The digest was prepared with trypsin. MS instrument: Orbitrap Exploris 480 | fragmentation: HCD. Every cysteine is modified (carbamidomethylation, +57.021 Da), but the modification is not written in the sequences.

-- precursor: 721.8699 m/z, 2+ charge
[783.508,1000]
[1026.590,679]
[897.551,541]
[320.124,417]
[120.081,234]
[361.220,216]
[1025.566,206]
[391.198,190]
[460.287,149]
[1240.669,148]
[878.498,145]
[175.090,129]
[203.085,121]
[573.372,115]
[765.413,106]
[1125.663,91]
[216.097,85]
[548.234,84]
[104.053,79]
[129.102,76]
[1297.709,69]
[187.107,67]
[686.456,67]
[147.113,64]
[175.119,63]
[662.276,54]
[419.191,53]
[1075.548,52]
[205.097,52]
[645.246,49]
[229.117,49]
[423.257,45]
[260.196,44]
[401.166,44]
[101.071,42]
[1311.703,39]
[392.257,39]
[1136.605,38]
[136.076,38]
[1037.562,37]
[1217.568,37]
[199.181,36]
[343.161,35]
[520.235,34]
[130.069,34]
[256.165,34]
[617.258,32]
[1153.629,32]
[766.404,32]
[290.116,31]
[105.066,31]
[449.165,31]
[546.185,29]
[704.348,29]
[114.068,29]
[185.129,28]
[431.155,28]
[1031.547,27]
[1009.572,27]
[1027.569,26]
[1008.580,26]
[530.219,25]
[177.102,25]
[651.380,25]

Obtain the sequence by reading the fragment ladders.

Converting the precursor at m/z 721.8699 (2+) to neutral mass gives 1441.725 Da.

y series (read from the C-terminus; start 19.018, water plus a proton):
y1 147.113: +128.095 = K
y2 260.196: +113.083 = L/I
y3 423.257: +163.061 = Y
y5 651.380: +228.123 = maybe D + L/I, or E + V; order not shown
y6 765.413: +114.033 = N
y7 878.498: +113.085 = L/I
y8 1025.566: +147.068 = F
y9 1153.629: +128.063 = Q
y10 1240.669: +87.040 = S
y11 1311.703: +71.034 = A
What remains between the final y ion and the whole peptide (MH+)? 131.03 = M

The b series is read from the N-terminus and starts from a proton (1.007):
b2 203.085: +202.078 = maybe A + M, or D + S, or T + T; order not shown
b3 290.116: +87.031 = S

The steps fix MASQFLN<gap 228.123>YLK, where a mass stands for residues that they leave open. Mass does not tell L from I, so L stands for either.

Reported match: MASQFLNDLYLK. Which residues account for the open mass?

228.123 Da is DL, whose residues add up to 228.111.
Peptide mass: 1441.728 Da (calculated).

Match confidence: 99%
Assignments: y1 at 147.113, y2 at 260.196, y3 at 423.257, y5 at 651.380, y6 at 765.413, y7 at 878.498, y8 at 1025.566, y9 at 1153.629, y10 at 1240.669, y11 at 1311.703, b2 at 203.085, b3 at 290.116, y1-H2O at 129.102, y9-NH3 at 1136.605, a2 at 175.090, int LND at 343.161, immonium Q at 101.071, immonium M at 104.053, immonium F at 120.081, immonium Y at 136.076